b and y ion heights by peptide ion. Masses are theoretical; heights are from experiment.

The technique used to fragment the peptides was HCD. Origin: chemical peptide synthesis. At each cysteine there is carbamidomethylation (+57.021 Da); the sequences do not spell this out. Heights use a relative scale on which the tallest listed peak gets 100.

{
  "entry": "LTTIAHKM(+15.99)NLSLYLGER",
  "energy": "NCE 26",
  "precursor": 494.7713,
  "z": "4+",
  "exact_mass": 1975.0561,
  "peakList": [[175.119, 19, "y1"], [215.139, 24, "b2"], [237.637, 9, "y4++"], [304.162, 5, "y2"], [319.169, 7, "y5++"], [361.183, 100, "y3"], [383.235, 13, "b7++"], [474.267, 77, "y4"], [516.605, 5, "y13+++"], [554.299, 4, "y14+++"], [558.308, 4, "b15+++"], [570.316, 7, "b10++"], [587.982, 13, "y15+++"], [601.322, 4, "b16+++"], [613.832, 14, "b11++"], [621.665, 22, "y16+++"], [637.330, 37, "y5"], [670.374, 27, "b12++"], [750.414, 10, "y6"], [751.905, 21, "b13++"], [765.462, 13, "b7"], [774.404, 9, "y13++"], [837.446, 5, "y7"]]
}

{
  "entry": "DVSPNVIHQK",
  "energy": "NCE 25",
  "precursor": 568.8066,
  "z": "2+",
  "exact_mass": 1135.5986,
  "peakList": [[147.113, 4, "y1"], [215.103, 29, "b2"], [275.171, 6, "y2"], [302.135, 17, "b3"], [369.716, 2, "y6++"], [399.187, 1, "b4"], [412.230, 9, "y3"], [418.243, 65, "y7++"], [461.759, 100, "y8++"], [495.754, 1, "b9++"], [511.293, 6, "y9++"], [513.230, 1, "b5"], [525.314, 9, "y4"], [612.299, 4, "b6"], [624.383, 3, "y5"], [725.383, 2, "b7"], [738.426, 4, "y6"], [835.478, 39, "y7"], [862.442, 4, "b8"], [922.510, 26, "y8"], [990.500, 2, "b9"], [1021.579, 1, "y9"]]
}

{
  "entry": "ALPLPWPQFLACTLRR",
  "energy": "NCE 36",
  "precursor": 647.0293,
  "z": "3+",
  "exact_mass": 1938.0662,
  "peakList": [[175.119, 14, "y1"], [185.128, 8, "b2"], [282.181, 5, "b3"], [518.790, 1, "y8++"], [582.819, 2, "y9++"], [631.345, 100, "y10++"], [724.385, 12, "y11++"], [772.911, 97, "y12++"], [776.420, 1, "y6"], [829.453, 7, "y13++"], [877.980, 25, "y14++"], [889.504, 1, "y7"], [1036.572, 1, "y8"], [1261.683, 5, "y10"]]
}

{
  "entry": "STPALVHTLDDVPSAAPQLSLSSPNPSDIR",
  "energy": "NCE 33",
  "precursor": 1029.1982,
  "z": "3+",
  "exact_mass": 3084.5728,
  "peakList": [[175.119, 15, "y1"], [189.087, 3, "b2"], [202.119, 2, "y3++"], [288.203, 97, "y2"], [357.177, 3, "b4"], [399.709, 2, "y7++"], [403.230, 4, "y3"], [470.261, 4, "b5"], [490.262, 2, "y4"], [575.791, 3, "b11++"], [587.315, 30, "y5"], [625.325, 2, "b12++"], [643.341, 1, "y12++"], [673.851, 2, "b13++"], [701.358, 6, "y6"], [706.388, 5, "b7"], [707.370, 1, "y13++"], [717.367, 2, "b14++"], [752.886, 2, "b15++"], [755.897, 29, "y14++"], [788.404, 4, "b16++"], [791.415, 4, "y15++"], [798.410, 89, "y7"], [807.436, 13, "b8"], [885.442, 60, "y8"], [918.976, 3, "y18++"], [920.520, 11, "b9"], [957.502, 2, "b19++"], [972.474, 100, "y9"], [1035.547, 9, "b10"], [1085.559, 33, "y10"], [1144.592, 2, "b23++"], [1150.574, 34, "b11"], [1172.591, 68, "y11"], [1249.642, 71, "b12"], [1285.675, 30, "y12"], [1308.667, 3, "y25++"], [1346.695, 2, "b13"], [1413.733, 6, "y13"], [1433.727, 4, "b14"], [1504.764, 13, "b15"], [1510.786, 48, "y14"], [1575.801, 43, "b16"], [1581.823, 4, "y15"]]
}

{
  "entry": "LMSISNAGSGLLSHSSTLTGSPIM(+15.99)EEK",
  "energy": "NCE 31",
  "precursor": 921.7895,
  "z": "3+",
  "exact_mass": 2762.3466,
  "peakList": [[147.113, 17, "y1"], [245.132, 15, "b2"], [276.155, 16, "y2"], [332.164, 26, "b3"], [405.198, 19, "y3"], [532.280, 11, "b5"], [552.233, 28, "y4"], [717.360, 15, "b7"], [762.370, 58, "y6"], [766.867, 39, "y14++"], [774.381, 14, "b8"], [810.383, 19, "y15++"], [849.402, 20, "y7"], [866.925, 19, "y16++"], [906.424, 47, "y8"], [951.977, 19, "y18++"], [995.494, 17, "y19++"], [1007.471, 49, "y9"], [1024.004, 58, "y20++"], [1059.523, 46, "y21++"], [1116.544, 100, "y22++"], [1120.555, 33, "y10"], [1216.602, 51, "y24++"], [1221.603, 19, "y11"], [1395.667, 29, "y13"], [1532.726, 20, "y14"]]
}

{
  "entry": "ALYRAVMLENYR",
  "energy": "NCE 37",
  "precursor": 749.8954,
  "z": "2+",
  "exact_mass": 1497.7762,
  "peakList": [[175.119, 74, "y1"], [185.128, 27, "b2"], [338.182, 42, "y2"], [348.192, 5, "b3"], [452.225, 51, "y3"], [504.293, 25, "b4"], [575.330, 9, "b5"], [576.303, 11, "y9++"], [581.268, 20, "y4"], [657.835, 12, "y10++"], [674.398, 26, "b6"], [694.352, 24, "y5"], [714.377, 4, "y11++"], [805.439, 49, "b7"], [825.392, 68, "y6"], [918.523, 28, "b8"], [924.461, 53, "y7"], [995.498, 100, "y8"], [1047.566, 50, "b9"], [1161.609, 35, "b10"], [1324.672, 8, "b11"]]
}

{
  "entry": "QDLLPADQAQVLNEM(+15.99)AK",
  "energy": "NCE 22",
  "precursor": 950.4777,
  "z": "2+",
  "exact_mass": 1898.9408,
  "peakList": [[147.113, 1, "y1"], [218.150, 2, "y2"], [244.093, 10, "b2"], [357.177, 71, "b3"], [365.185, 4, "y3"], [470.261, 79, "b4"], [494.228, 4, "y4"], [567.314, 1, "b5"], [608.271, 12, "y5"], [631.806, 1, "y11++"], [638.351, 3, "b6"], [715.851, 95, "y13++"], [721.355, 13, "y6"], [753.378, 5, "b7"], [772.393, 16, "y14++"], [820.423, 8, "y7"], [828.935, 4, "y15++"], [881.436, 3, "b8"], [886.448, 1, "y16++"], [948.482, 7, "y8"], [952.473, 3, "b9"], [1019.519, 7, "y9"], [1080.532, 3, "b10"], [1147.578, 7, "y10"], [1179.600, 4, "b11"], [1262.604, 6, "y11"], [1292.684, 3, "b12"], [1333.642, 3, "y12"], [1406.727, 1, "b13"], [1430.694, 100, "y13"], [1535.770, 1, "b14"], [1543.778, 5, "y14"], [1656.863, 1, "y15"], [1682.805, 1, "b15"], [1753.843, 1, "b16"]]
}

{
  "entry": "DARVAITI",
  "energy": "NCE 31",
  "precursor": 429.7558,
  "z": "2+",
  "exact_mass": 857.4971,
  "peakList": [[132.102, 52, "y1"], [187.071, 1, "b2"], [233.150, 52, "y2"], [257.143, 3, "b5++"], [343.172, 12, "b3"], [346.234, 1, "y3"], [364.208, 6, "b7++"], [442.241, 9, "b4"], [513.278, 91, "b5"], [626.362, 100, "b6"], [672.440, 2, "y6"], [727.410, 37, "b7"]]
}

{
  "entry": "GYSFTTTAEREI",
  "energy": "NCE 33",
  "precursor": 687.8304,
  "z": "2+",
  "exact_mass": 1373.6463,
  "peakList": [[132.102, 5, "y1"], [221.092, 45, "b2"], [308.124, 33, "b3"], [417.246, 20, "y3"], [546.288, 17, "y4"], [617.325, 40, "y5"], [718.373, 63, "y6"], [819.421, 83, "y7"], [920.468, 100, "y8"], [1067.537, 34, "y9"], [1114.516, 3, "b10"], [1154.569, 39, "y10"]]
}

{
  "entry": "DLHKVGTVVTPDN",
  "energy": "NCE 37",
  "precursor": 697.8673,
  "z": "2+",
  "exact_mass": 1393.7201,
  "peakList": [[133.061, 9, "y1"], [229.118, 1, "b2"], [248.088, 29, "y2"], [345.140, 100, "y3"], [366.177, 36, "b3"], [376.208, 1, "b7++"], [425.743, 3, "b8++"], [446.188, 17, "y4"], [475.277, 1, "b9++"], [494.272, 18, "b4"], [525.801, 1, "b10++"], [545.257, 1, "y5"], [593.341, 17, "b5"], [650.362, 4, "b6"], [751.410, 6, "b7"], [850.478, 8, "b8"], [949.547, 4, "b9"], [1029.557, 1, "y10"], [1050.594, 2, "b10"]]
}